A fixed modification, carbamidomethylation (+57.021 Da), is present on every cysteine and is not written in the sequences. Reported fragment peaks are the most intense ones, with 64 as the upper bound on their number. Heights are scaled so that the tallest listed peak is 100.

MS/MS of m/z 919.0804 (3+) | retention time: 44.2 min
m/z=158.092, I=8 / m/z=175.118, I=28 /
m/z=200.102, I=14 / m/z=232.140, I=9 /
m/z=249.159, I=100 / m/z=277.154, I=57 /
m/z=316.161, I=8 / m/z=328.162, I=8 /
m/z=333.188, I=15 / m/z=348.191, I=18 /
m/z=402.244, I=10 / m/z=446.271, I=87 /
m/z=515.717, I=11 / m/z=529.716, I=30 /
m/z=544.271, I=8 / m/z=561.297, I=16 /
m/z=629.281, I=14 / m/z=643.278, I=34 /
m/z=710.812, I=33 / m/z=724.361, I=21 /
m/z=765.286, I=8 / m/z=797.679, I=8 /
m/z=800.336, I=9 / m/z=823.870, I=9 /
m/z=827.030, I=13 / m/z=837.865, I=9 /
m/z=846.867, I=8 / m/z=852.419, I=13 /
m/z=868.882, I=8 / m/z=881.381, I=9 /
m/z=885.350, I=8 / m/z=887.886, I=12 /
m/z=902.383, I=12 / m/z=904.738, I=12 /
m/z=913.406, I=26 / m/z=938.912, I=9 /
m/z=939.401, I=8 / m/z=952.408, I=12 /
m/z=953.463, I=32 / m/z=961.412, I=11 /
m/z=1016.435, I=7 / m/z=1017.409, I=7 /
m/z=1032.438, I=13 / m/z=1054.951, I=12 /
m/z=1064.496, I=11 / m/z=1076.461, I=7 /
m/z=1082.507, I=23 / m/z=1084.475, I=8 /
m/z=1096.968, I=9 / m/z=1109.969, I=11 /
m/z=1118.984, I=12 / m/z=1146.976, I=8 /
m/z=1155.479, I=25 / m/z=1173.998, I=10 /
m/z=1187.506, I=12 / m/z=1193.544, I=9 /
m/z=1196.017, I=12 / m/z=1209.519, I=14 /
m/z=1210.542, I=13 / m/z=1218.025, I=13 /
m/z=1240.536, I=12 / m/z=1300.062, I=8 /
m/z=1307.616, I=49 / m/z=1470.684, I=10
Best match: LYAQQWTEVQYPQETQYDLTGR + a calcium ion in place of two protons (+37.947 Da) (site open)
Conf.: 0.90
Could also be: none in contention
Source protein: RagB/SusD domain protein (Fjoh_0404, A5FMX2)
Residues: 64-85
Explained peaks:
m/z=158.092, I=8 "y1-NH3" / m/z=175.118, I=28 "y1" /
m/z=200.102, I=14 "internal-AQ" / m/z=232.140, I=9 "y2" /
m/z=249.159, I=100 "a2" / m/z=277.154, I=57 "b2" /
m/z=316.161, I=8 "y3-NH3" / m/z=328.162, I=8 "internal-AQQ" /
m/z=333.188, I=15 "y3" / m/z=348.191, I=18 "b3" /
m/z=402.244, I=10 "none" / m/z=446.271, I=87 "y4" /
m/z=515.717, I=11 "none" / m/z=529.716, I=30 "none" /
m/z=544.271, I=8 "y5-NH3" / m/z=561.297, I=16 "y5" /
m/z=629.281, I=14 "none" / m/z=643.278, I=34 "none" /
m/z=710.812, I=33 "none" / m/z=724.361, I=21 "y6" /
m/z=765.286, I=8 "none" / m/z=797.679, I=8 "none" /
m/z=800.336, I=9 "none" / m/z=823.870, I=9 "none" /
m/z=827.030, I=13 "y20+++" / m/z=837.865, I=9 "none" /
m/z=846.867, I=8 "none" / m/z=852.419, I=13 "y7" /
m/z=868.882, I=8 "none" / m/z=881.381, I=9 "y21+++" /
m/z=885.350, I=8 "none" / m/z=887.886, I=12 "none" /
m/z=902.383, I=12 "none" / m/z=904.738, I=12 "none" /
m/z=913.406, I=26 "p-NH3+++" / m/z=938.912, I=9 "none" /
m/z=939.401, I=8 "none" / m/z=952.408, I=12 "none" /
m/z=953.463, I=32 "y8" / m/z=961.412, I=11 "none" /
m/z=1016.435, I=7 "none" / m/z=1017.409, I=7 "none" /
m/z=1032.438, I=13 "none" / m/z=1054.951, I=12 "none" /
m/z=1064.496, I=11 "y9-H2O" / m/z=1076.461, I=7 "y17++" /
m/z=1082.507, I=23 "y9" / m/z=1084.475, I=8 "none" /
m/z=1096.968, I=9 "none" / m/z=1109.969, I=11 "none" /
m/z=1118.984, I=12 "none" / m/z=1146.976, I=8 "none" /
m/z=1155.479, I=25 "none" / m/z=1173.998, I=10 "none" /
m/z=1187.506, I=12 "none" / m/z=1193.544, I=9 "y10-NH3" /
m/z=1196.017, I=12 "y19-NH3++" / m/z=1209.519, I=14 "none" /
m/z=1210.542, I=13 "none" / m/z=1218.025, I=13 "none" /
m/z=1240.536, I=12 "none" / m/z=1300.062, I=8 "none" /
m/z=1307.616, I=49 "y11" / m/z=1470.684, I=10 "y12"

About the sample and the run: The material is from Flavobacterium johnsoniae UW101. Recorded for this sample: strain: UW101; extract: SDS-PAGE gel bands, trypsin digest. Enzymatic digestion was performed using trypsin. The instrument was Orbitrap Fusion Lumos.